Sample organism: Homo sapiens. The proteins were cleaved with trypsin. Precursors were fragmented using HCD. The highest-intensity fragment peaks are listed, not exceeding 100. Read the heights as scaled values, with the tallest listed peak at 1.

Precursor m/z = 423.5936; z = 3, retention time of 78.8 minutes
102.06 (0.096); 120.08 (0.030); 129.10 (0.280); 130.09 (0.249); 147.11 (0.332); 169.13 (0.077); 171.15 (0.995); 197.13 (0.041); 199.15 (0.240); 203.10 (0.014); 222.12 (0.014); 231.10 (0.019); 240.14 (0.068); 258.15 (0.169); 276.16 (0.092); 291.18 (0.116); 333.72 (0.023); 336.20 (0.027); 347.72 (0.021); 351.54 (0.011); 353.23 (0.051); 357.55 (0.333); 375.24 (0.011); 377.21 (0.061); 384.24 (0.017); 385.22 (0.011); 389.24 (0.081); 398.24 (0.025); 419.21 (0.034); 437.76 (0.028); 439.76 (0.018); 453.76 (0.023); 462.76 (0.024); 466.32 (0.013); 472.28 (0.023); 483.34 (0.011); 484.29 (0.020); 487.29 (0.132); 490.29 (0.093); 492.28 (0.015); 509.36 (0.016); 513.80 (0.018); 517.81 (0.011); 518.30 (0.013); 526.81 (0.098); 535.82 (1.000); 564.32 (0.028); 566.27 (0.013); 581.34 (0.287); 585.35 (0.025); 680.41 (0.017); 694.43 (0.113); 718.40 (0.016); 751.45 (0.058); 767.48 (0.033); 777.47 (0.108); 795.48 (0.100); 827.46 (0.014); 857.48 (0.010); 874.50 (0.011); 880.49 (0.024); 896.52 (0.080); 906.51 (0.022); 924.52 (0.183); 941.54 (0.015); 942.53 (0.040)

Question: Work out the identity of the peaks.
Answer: 147.11 = y1+ +K, 276.16 = y2+ +E, 377.21 = y3+ +T, 490.29 = y4+ +L, 718.40 = y6+ +LD, 874.50 = y7+ +R, 437.76 = y7++, 487.29 = y8++ +V, 535.82 = y9++ +P, 357.55 = y9+++, 585.35 = y10++ +V, 199.15 = b2+ +VV, 129.10 = y1-H2O+, 130.09 = y1-NH3+, 258.15 = y2-H2O+, 472.28 = y4-H2O+, 857.48 = y7-NH3+, 526.81 = y9-H2O++, 171.15 = a2+, 169.13 = int VP-CO, 197.13 = int VP, 203.10 = int TE-CO, 231.10 = int TE, 353.23 = int PVR, 385.22 = int RLD, 466.32 = int PVRL, 484.29 = int VRLD, 581.34 = int PVRLD, 694.43 = int PVRLDL, 102.06 = Imm-E

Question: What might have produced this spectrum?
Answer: VVPVRLDLTEK [99%]